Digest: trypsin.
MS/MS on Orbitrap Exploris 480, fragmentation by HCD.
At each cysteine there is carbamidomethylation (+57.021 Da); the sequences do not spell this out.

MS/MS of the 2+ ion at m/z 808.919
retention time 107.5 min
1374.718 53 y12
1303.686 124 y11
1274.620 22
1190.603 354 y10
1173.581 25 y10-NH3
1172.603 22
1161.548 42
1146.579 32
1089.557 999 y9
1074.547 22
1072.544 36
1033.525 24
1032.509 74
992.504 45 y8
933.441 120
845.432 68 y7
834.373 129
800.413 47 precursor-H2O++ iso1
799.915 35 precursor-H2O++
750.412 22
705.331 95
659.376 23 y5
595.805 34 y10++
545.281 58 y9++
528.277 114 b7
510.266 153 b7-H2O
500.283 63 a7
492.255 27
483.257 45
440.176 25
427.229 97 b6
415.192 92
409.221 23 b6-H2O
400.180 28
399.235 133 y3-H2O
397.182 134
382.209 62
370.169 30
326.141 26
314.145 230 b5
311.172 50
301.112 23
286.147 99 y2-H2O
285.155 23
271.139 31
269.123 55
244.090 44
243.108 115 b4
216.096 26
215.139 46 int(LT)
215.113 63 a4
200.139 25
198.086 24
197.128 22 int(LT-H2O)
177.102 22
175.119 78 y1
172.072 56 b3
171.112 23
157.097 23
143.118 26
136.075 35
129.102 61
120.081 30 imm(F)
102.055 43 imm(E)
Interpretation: GGGAALTPFGEELLER, firm, 99%
PTMs: none | Formula: C71H113N19O24 | Theoretical neutral mass: 1615.8206 Da | Matched intensity: 67% | Backbone bonds with an ion: 9 of 15 | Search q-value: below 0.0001 | Measured neutral mass: 1615.823 Da | Residues the ladder does not order: G10-E11, E12-E15